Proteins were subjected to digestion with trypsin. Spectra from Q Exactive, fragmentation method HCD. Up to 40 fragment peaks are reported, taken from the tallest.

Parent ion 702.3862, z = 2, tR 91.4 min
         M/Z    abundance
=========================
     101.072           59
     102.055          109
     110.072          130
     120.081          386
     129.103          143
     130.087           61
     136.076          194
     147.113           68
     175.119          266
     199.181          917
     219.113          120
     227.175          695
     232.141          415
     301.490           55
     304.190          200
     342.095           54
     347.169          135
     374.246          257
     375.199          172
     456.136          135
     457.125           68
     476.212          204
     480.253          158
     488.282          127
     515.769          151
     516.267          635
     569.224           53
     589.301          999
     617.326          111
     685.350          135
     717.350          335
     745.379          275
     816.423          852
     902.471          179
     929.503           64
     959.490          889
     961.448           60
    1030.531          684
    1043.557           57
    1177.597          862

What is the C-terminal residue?
R = arginine.

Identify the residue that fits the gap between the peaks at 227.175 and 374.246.
Taking the difference yields 147.071, in agreement with phenylalanine (F), residue mass 147.068.

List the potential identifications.
LIFQGKQLEDGR
Match probability: 99%

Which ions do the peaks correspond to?
Imm-Q at 101.072, Imm-E at 102.055, Imm-F at 120.081, y1 at 175.119, a2 at 199.181, b2 at 227.175, y2 at 232.141, y3 at 347.169, b3 at 374.246, y4 at 476.212, y9(2+) at 515.769, y5 at 589.301, y6 at 717.350, y8 at 902.471, y9 at 1030.531, y10 at 1177.597